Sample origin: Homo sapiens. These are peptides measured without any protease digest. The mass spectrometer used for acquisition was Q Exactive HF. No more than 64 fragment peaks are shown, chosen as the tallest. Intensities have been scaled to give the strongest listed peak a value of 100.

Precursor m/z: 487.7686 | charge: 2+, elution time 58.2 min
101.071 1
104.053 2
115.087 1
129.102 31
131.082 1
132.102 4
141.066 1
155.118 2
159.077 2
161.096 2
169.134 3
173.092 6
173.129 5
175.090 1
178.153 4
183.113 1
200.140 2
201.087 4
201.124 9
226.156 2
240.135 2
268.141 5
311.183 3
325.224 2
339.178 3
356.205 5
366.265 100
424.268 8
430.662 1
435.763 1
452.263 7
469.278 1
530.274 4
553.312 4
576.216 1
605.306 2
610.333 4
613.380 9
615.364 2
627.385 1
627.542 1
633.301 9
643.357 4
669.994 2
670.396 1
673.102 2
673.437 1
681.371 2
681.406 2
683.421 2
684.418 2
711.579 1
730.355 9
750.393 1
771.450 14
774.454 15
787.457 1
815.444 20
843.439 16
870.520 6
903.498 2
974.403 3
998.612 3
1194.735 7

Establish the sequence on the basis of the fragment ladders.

The precursor is at m/z 487.7686, its charge is 2+, and its neutral mass is 973.523 Da.

Here is the y series, read from the C-terminus and starting from water plus a proton (19.018):
y1 132.102: +113.084 = L/I
y 627.385: +495.283 = a stretch of undetermined residues
y 774.454: +147.069 = F
y 903.498: +129.044 = E
Last y ion to whole peptide (MH+): 71.03 = A

The b series is read from the N-terminus and starts from a proton (1.007):
b2 201.087: +200.080 = a gap, perhaps A + E, or C + P
b 633.301: +432.214 = a stretch of undetermined residues
b 730.355: +97.054 = P
b 843.439: +113.084 = L/I
From the final b ion to the full peptide (MH+, water subtracted): 113.08 = L/I

Between the cleavages of b 633.301 and y 627.385, by the precursor mass: 285.15 = a gap, perhaps E + R, or V + W

Result: AEF(285.15 Da)PLL, incomplete where a mass is shown. Leu and Ile weigh the same, so both are written L.

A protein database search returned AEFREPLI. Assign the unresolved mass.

Gap 285.15 -> RE (285.144)
Total: 973.523 Da calculated, 973.523 Da from the precursor.

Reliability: 0.99
Peak annotations: 132.102 is y1, 627.385 is y5, 774.454 is y6, 903.498 is y7, 201.087 is b2, 633.301 is b5, 730.355 is b6, 843.439 is b7, 173.092 is a2, 605.306 is a5, 815.444 is a7